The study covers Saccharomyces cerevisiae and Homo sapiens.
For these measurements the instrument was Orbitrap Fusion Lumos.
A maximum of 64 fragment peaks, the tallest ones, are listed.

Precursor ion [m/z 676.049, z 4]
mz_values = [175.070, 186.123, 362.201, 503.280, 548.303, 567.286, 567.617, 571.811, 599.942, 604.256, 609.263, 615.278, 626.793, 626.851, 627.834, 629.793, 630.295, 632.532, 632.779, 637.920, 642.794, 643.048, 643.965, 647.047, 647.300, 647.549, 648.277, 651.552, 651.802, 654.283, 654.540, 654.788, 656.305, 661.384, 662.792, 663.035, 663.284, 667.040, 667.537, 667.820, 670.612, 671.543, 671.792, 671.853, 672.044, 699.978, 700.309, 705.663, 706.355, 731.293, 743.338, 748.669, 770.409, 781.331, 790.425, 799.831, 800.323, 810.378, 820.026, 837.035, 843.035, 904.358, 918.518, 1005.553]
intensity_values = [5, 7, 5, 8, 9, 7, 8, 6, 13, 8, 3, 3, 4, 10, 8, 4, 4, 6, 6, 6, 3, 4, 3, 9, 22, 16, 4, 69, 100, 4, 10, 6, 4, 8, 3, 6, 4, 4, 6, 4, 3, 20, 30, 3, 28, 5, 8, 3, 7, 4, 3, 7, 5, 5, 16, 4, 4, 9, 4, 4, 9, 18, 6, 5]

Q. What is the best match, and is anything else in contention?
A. SSGKEDANDC[Carbamidomethyl]KS[Phospho]AEHSKEISVSQK
Match confidence: very high, 99%

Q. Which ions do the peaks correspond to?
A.
mz,ion
651.802,p-H3PO4++++ isotope
651.552,p-H3PO4++++
671.792,p-NH3++++
672.044,p-NH3++++ isotope
671.543,p-H2O++++
904.358,b9+
790.425,y7+
599.942,y15+++
654.540,y23++++ isotope
548.303,y5+
843.035,y22+++
700.309,y18+++ isotope
503.280,y9++
661.384,y6+
604.256,b6+
186.123,internal GK
706.355,y13-H3PO4++
632.532,y22++++
632.779,y22++++ isotope
637.920,b17+++
918.518,y8+
654.788,y23++++ 2nd isotope
571.811,y10++
1005.553,y9+
781.331,y20+++
770.409,y14-H3PO4++
699.978,y18+++
175.070,b2+
362.201,y3+
731.293,b14-H3PO4++
800.323,b15-H3PO4++ isotope
799.831,b15-H3PO4++
654.283,y23++++
671.853,y12++